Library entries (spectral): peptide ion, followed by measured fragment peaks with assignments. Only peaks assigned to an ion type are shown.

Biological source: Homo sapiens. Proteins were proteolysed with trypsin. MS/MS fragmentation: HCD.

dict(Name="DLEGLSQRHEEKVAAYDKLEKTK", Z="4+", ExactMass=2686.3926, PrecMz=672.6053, mass_to_charge=[102.055,110.072,129.102,130.086,136.076,143.118,147.113,171.113,187.072,201.123,229.118,230.150,240.134,248.160,258.144,376.255,505.300,583.821,633.351,746.481,752.378,777.419,820.439,861.500,1024.565,1095.605,1166.635], relInt=[5,7,52,9,7,3,8,3,3,100,17,5,7,8,3,4,5,4,3,6,3,8,6,4,6,5,8], annotation=["Imm-E","Imm-H","y1-H2O","y1-NH3","Imm-Y","internal GL-CO","y1","internal GL","internal EG","a2","b2","y2-H2O","internal EK-H2O","y2","internal EK","y3","y4","y10 2+","y11 2+","y6","b13-H2O 2+","y20 3+","y21 3+","y7","y8","y9","y10"])
Conf.: confident, 99%

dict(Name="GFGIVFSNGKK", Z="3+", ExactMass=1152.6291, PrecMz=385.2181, mass_to_charge=[120.081,129.102,130.086,143.118,147.113,171.113,177.102,185.165,186.123,205.097,207.113,213.159,219.149,235.108,247.143,262.118,270.181,275.208,300.166,318.179,332.228,340.689,381.219,387.198,390.223,406.171,429.246,446.272,446.766,456.259,475.276,515.293,516.277,533.304,603.330,662.362,663.351,680.372,761.431,762.419,779.440], relInt=[100,9,2,50,4,24,96,4,5,15,1,2,13,1,4,7,9,3,1,2,6,5,3,1,15,2,2,10,2,4,7,2,4,42,1,4,5,64,2,3,44], annotation=["Imm-F","y1-H2O","y1-NH3","internal GI-CO","y1","internal GI","a2","internal IV-CO","internal GK","b2","internal FS-CO","internal IV","internal VF-CO","internal FS","internal VF","b3","internal GIV","y2","internal NGK","internal FGI","y3","y6 2+","y7-H2O 2+","internal SNGK","y7 2+","internal FSNG","y4-NH3","y4","y8 2+","b5-H2O","y9 2+","y5-H2O","y5-NH3","y5","b6-H2O","y6-H2O","y6-NH3","y6","y7-H2O","y7-NH3","y7"])
Conf.: confident, 99%

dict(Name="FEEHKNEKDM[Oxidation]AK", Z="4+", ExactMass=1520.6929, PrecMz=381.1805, mass_to_charge=[110.071,120.080,129.102,130.086,147.113,218.149,249.098,249.123,266.161,267.108,277.118,301.186,365.184,372.853,416.213,426.201,458.247,480.211,490.246,524.244,526.776,544.309,558.776,608.306,787.391,851.390], relInt=[8,100,27,9,13,4,4,7,3,3,2,5,3,6,8,3,3,7,3,2,4,3,4,3,2,3], annotation=["Imm-H","Imm-F","y1-H2O","y1-NH3","y1","y2","internal EH-H2O","a2","internal HK","internal EH","b2","y3-CH4SO","y3","y9 3+","y4-CH4SO","y7 2+","y8-CH4SO 2+","y4","y8 2+","internal EEHK","y9-CH4SO 2+","y5-CH4SO","y9 2+","y5","y7-CH4SO","y7"])
Conf.: confident, 99%